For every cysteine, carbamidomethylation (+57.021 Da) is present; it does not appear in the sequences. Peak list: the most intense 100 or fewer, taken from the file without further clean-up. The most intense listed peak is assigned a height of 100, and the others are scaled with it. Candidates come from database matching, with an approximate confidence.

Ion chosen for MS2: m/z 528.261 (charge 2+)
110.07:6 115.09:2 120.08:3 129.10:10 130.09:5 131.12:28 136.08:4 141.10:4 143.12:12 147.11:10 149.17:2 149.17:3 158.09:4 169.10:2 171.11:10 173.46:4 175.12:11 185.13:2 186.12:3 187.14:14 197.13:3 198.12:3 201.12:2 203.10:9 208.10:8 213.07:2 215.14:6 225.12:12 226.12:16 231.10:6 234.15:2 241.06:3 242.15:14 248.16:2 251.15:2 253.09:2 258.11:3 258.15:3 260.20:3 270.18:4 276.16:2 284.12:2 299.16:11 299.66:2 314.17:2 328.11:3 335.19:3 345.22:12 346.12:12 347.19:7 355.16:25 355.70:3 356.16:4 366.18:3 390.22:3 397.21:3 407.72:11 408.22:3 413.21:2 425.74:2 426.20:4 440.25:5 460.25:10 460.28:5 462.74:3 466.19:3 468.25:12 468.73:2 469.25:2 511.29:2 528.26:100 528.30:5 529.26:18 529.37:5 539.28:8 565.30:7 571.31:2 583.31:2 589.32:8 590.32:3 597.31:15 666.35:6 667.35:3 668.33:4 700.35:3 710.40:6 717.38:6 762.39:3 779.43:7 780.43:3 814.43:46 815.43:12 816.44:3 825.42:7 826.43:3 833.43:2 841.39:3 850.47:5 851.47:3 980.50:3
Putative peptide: TEDLHDLGR (99%)
Modified residues: none
Share of listed intensity explained: 32%
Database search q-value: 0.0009
Organism: Fusobacterium nucleatum
Precursor neutral mass: 1054.507 Da
Residues the ladder does not order: T1-E2, L7-G8
Peaks accounted for: 175.12: y1, 345.22: y3, 460.25: y4, 597.31: y5, 299.16: y5++, 710.40: y6, 355.70: y6++, 825.42: y7, 413.21: y7++, 231.10: b2, 346.12: b3, 158.09: y1-NH3, 468.73: y8-H2O++, 328.11: b3-H2O, 203.10: a2, 528.26: precursor++, 366.18: int(DLH), 110.07: imm. H, 299.66: y5++ isotope, 826.43: y7 isotope

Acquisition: Material from Fusobacterium nucleatum subsp. nucleatum ATCC 23726 was analysed. Sample conditions: strain: ATCC 23726; material: cells; genome: NZ_CP028109.1. The proteins were cleaved with trypsin. Precursors were fragmented using HCD; instrument: Orbitrap Fusion.